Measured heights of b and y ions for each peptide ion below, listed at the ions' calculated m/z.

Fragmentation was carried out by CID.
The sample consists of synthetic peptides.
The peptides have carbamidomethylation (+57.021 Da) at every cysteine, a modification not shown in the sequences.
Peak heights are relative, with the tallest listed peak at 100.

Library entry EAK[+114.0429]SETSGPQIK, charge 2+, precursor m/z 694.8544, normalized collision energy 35
260.197 | 5 y2
388.255 | 1 y3
443.225 | 36 b3
485.308 | 24 y4
530.257 | 4 b4
542.330 | 45 y5
594.815 | 68 y10 2+
621.802 | 4 b11 2+
629.362 | 95 y6
630.333 | 16 y11 2+
659.299 | 10 b5
730.409 | 40 y7
760.347 | 6 b6
847.379 | 9 b7
859.452 | 30 y8
904.401 | 7 b8
946.484 | 100 y9
1129.512 | 3 b10
1188.622 | 2 y10
1242.596 | 10 b11

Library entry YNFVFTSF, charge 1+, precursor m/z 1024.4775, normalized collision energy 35
354.166 | 2 y3
425.182 | 38 b3
501.234 | 27 y4
524.250 | 26 b4
600.303 | 14 y5
671.319 | 64 b5
747.371 | 17 y6
772.366 | 56 b6
859.398 | 100 b7
861.414 | 1 y7

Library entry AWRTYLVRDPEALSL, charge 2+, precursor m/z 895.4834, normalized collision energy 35
403.255 | 2 y4
414.225 | 5 b3
515.273 | 3 b4
523.798 | 9 b8 2+
532.298 | 4 y5
581.312 | 100 b9 2+
629.350 | 32 y6
638.351 | 1 y11 2+
678.336 | 4 b5
688.875 | 3 y12 2+
694.359 | 26 b11 2+
729.878 | 8 b12 2+
744.377 | 2 y7
766.925 | 5 y13 2+
786.420 | 10 b13 2+
791.420 | 10 b6
829.936 | 25 b14 2+
859.965 | 6 y14 2+
900.479 | 2 y8
999.547 | 4 y9
1046.589 | 6 b8
1112.631 | 4 y10
1161.616 | 47 b9
1275.694 | 5 y11
1376.742 | 10 y12

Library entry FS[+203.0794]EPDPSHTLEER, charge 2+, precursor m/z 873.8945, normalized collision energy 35
304.162 | 12 y2
433.204 | 4 y3
438.187 | 2 b2
484.743 | 6 y8 2+
542.257 | 2 y9 2+
546.288 | 3 y4
567.230 | 2 b3
590.783 | 58 y10 2+
647.336 | 14 y5
655.305 | 19 y11 2+
657.796 | 1 b10 2+
664.282 | 4 b4
722.317 | 1 b11 2+
779.309 | 8 b5
784.395 | 7 y6
786.839 | 3 b12 2+
800.360 | 3 y12 2+
968.480 | 100 y8
1083.506 | 2 y9
1100.453 | 4 b8
1180.559 | 37 y10
1309.602 | 6 y11
1314.585 | 2 b10
1443.627 | 12 b11
1572.670 | 1 b12

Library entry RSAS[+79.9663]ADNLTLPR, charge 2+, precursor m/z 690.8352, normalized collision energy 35
244.140 | 53 b2
272.172 | 40 y2
315.178 | 20 b3
334.624 | 6 b6 2+
357.219 | 22 y6 2+
385.256 | 49 y3
391.645 | 24 b7 2+
414.732 | 15 y7 2+
448.187 | 17 b8 2+
450.251 | 9 y8 2+
482.176 | 14 b4
486.303 | 21 y4
498.711 | 16 b9 2+
533.750 | 20 y9 2+
553.213 | 11 b5
555.253 | 12 b10 2+
569.269 | 27 y10 2+
599.388 | 33 y5
603.779 | 23 b11 2+
612.785 | 29 y11 2+
668.240 | 100 b6
713.430 | 78 y6
782.283 | 18 b7
828.457 | 18 y7
895.367 | 2 b8
899.495 | 65 y8
1066.493 | 10 y9
1109.499 | 19 b10
1137.530 | 27 y10
1206.551 | 8 b11
1224.562 | 6 y11

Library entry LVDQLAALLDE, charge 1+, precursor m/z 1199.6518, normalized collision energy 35
560.293 | 1 y5
569.329 | 3 b5
631.330 | 5 y6
640.366 | 8 b6
711.404 | 27 b7
744.414 | 2 y7
824.488 | 91 b8
872.472 | 2 y8
937.572 | 100 b9
1052.599 | 40 b10
1086.568 | 2 y10

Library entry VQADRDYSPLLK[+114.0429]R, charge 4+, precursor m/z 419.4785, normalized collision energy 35
175.119 | 9 y1
209.132 | 2 y2 2+
228.134 | 13 b2
265.674 | 15 y3 2+
285.653 | 2 b5 2+
299.171 | 1 b3
322.216 | 1 y4 2+
343.167 | 2 b6 2+
369.205 | 1 y8 3+
370.742 | 26 y5 2+
424.698 | 1 b7 2+
459.581 | 21 y10 3+
468.215 | 26 b8 2+
483.260 | 100 y11 3+
495.790 | 4 y7 2+
500.932 | 11 b12 3+
516.741 | 41 b9 2+
525.946 | 24 y12 3+
530.341 | 65 y3
573.283 | 32 b10 2+
629.825 | 3 b11 2+
643.425 | 4 y4
740.478 | 5 y5
935.422 | 3 b8

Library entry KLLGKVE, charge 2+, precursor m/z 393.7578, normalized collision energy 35
148.060 | 14 y1
242.186 | 13 b2
247.129 | 12 y2
320.231 | 6 b6 2+
329.710 | 7 y6 2+
355.270 | 7 b3
375.224 | 11 y3
412.292 | 8 b4
432.245 | 20 y4
540.387 | 13 b5
545.329 | 94 y5
639.455 | 14 b6
658.413 | 100 y6

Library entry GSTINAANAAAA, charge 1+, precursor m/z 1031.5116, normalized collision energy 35
488.246 | 1 y6
544.273 | 3 b6
559.283 | 4 y7
615.310 | 6 b7
673.326 | 8 y8
729.353 | 6 b8
786.410 | 1 y9
800.390 | 30 b9
871.427 | 57 b10
887.458 | 3 y10
942.464 | 100 b11

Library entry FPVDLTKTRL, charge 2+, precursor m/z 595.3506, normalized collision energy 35
245.128 | 12 b2
288.203 | 4 y2
344.197 | 3 b3
366.242 | 3 y6 2+
389.251 | 11 y3
401.229 | 3 b7 2+
423.756 | 5 y7 2+
451.753 | 1 b8 2+
459.224 | 14 b4
473.290 | 17 y8 2+
517.346 | 16 y4
521.816 | 100 y9 2+
529.803 | 64 b9 2+
572.308 | 16 b5
618.393 | 25 y5
673.356 | 4 b6
731.477 | 21 y6
801.451 | 5 b7
846.504 | 35 y7
902.498 | 1 b8
945.573 | 26 y8
1042.625 | 2 y9
1058.599 | 4 b9

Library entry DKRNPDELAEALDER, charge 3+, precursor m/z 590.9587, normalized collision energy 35
175.119 | 3 y1
304.162 | 54 y2
306.167 | 2 b5 2+
363.680 | 20 b6 2+
400.230 | 1 b3
402.198 | 1 y7 2+
419.188 | 17 y3
428.201 | 11 b7 2+
484.743 | 29 b8 2+
514.273 | 4 b4
520.262 | 36 b9 2+
532.273 | 21 y4
584.783 | 8 b10 2+
603.310 | 30 y5
611.326 | 7 b5
620.302 | 19 b11 2+
629.302 | 3 y11 2+
676.844 | 19 b12 2+
726.353 | 7 b6
732.352 | 43 y6
734.357 | 100 b13 2+
764.374 | 3 y13 2+
798.879 | 5 b14 2+
803.389 | 36 y7
855.396 | 5 b7
916.473 | 7 y8
968.480 | 5 b8
1039.517 | 4 b9
1045.516 | 8 y9

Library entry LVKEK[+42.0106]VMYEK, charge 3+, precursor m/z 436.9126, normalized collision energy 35
147.113 | 2 y1
213.160 | 11 b2
285.633 | 4 y4 2+
320.705 | 8 b5 2+
335.167 | 2 y5 2+
370.239 | 8 b6 2+
420.220 | 1 y6 2+
548.789 | 100 y8 2+
570.259 | 23 y4
581.812 | 1 b9 2+
598.323 | 40 y9 2+
640.403 | 6 b5
669.328 | 7 y5
739.471 | 4 b6
968.476 | 1 y7

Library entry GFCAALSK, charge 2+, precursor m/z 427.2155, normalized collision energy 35
147.113 | 2 y1
205.097 | 23 b2
234.145 | 9 y2
245.155 | 1 y5 2+
325.171 | 39 y6 2+
347.229 | 6 y3
365.128 | 23 b3
398.705 | 4 y7 2+
418.266 | 26 y4
436.165 | 2 b4
489.303 | 39 y5
507.202 | 5 b5
620.286 | 10 b6
649.334 | 100 y6
707.318 | 3 b7